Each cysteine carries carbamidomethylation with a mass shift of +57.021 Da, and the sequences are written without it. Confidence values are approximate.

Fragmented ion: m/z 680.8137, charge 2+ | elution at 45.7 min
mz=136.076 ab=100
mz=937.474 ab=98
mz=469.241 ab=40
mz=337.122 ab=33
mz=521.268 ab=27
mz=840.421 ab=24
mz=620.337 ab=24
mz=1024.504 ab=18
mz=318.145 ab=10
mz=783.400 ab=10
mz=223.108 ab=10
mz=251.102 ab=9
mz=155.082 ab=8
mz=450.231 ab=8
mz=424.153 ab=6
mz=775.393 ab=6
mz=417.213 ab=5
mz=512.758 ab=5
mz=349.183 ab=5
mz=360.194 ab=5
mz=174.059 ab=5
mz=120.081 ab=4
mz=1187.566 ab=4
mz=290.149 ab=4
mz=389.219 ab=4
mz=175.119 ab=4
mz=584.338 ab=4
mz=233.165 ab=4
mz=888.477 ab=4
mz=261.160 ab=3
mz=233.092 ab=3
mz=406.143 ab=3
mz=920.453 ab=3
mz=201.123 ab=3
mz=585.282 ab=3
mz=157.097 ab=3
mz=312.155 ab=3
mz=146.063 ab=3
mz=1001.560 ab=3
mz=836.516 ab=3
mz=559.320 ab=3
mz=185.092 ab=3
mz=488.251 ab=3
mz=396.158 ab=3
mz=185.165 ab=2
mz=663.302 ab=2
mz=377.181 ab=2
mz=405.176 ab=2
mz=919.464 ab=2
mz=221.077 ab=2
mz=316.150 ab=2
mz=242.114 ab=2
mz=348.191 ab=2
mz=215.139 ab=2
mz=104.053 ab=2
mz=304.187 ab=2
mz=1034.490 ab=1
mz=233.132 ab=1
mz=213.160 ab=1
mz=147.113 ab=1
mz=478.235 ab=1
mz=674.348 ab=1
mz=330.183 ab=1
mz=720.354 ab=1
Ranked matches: {"[+42.0106]-MYSPGYVATSSR": "99%"}
Chemical formula: C59H89N15O20S; Calculated monoisotopic mass: 1359.6129 Da; Precursor error: -0.0 ppm; Explained intensity: 86%; Bond coverage: 10 of 11; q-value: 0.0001; Source protein: Ferredoxin--NADP reductase (petH, Q55318); Taxon: Synechocystis sp.; Measured neutral mass: 1359.613 Da; Order not shown by the fragments: none
Explained peaks:
mz=136.076 ab=100 ion=imm. Y
mz=937.474 ab=98 ion=y9
mz=469.241 ab=40 ion=y9(2+)
mz=337.122 ab=33 ion=b2
mz=521.268 ab=27 ion=y5
mz=840.421 ab=24 ion=y8
mz=620.337 ab=24 ion=y6
mz=1024.504 ab=18 ion=y10
mz=318.145 ab=10 ion=int. PGY
mz=783.400 ab=10 ion=y7
mz=223.108 ab=10 ion=int. YS-28
mz=251.102 ab=9 ion=int. YS
mz=155.082 ab=8 ion=int. PG
mz=450.231 ab=8 ion=y4
mz=424.153 ab=6 ion=b3
mz=775.393 ab=6 ion=?
mz=417.213 ab=5 ion=int. PGYV
mz=512.758 ab=5 ion=y10(2+)
mz=349.183 ab=5 ion=y3
mz=360.194 ab=5 ion=?
mz=174.059 ab=5 ion=b1
mz=120.081 ab=4 ion=?
mz=1187.566 ab=4 ion=y11
mz=290.149 ab=4 ion=?
mz=389.219 ab=4 ion=?
mz=175.119 ab=4 ion=y1
mz=584.338 ab=4 ion=?
mz=233.165 ab=4 ion=?
mz=888.477 ab=4 ion=?
mz=261.160 ab=3 ion=?
mz=233.092 ab=3 ion=int. YS-18
mz=406.143 ab=3 ion=b3-18
mz=920.453 ab=3 ion=y9-17
mz=201.123 ab=3 ion=?
mz=585.282 ab=3 ion=y11-18(2+)
mz=157.097 ab=3 ion=int. SP-28
mz=312.155 ab=3 ion=?
mz=146.063 ab=3 ion=a1
mz=1001.560 ab=3 ion=?
mz=836.516 ab=3 ion=?
mz=559.320 ab=3 ion=?
mz=185.092 ab=3 ion=int. SP
mz=488.251 ab=3 ion=int. PGYVA
mz=396.158 ab=3 ion=a3
mz=185.165 ab=2 ion=?
mz=663.302 ab=2 ion=?
mz=377.181 ab=2 ion=?
mz=405.176 ab=2 ion=int. YSPG
mz=919.464 ab=2 ion=y9-18
mz=221.077 ab=2 ion=?
mz=316.150 ab=2 ion=?
mz=242.114 ab=2 ion=int. SPG
mz=348.191 ab=2 ion=?
mz=215.139 ab=2 ion=?
mz=104.053 ab=2 ion=imm. M
mz=304.187 ab=2 ion=?
mz=1034.490 ab=1 ion=?
mz=233.132 ab=1 ion=?
mz=213.160 ab=1 ion=?
mz=147.113 ab=1 ion=?
mz=478.235 ab=1 ion=?
mz=674.348 ab=1 ion=?
mz=330.183 ab=1 ion=?
mz=720.354 ab=1 ion=?

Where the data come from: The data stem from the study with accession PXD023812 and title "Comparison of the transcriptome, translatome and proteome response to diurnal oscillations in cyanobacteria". organism=Synechocystis sp. PCC 6803 substr. GT-I. Recorded for this sample: strain: PCC 6803 substrain GT-I; material: cells; medium: BG-11; setting: turbidostat photobioreactor, artificial day-night light regime, 7% CO2. Digestion enzyme: trypsin. Peptides were fragmented with HCD and the spectra were recorded on Q Exactive HF.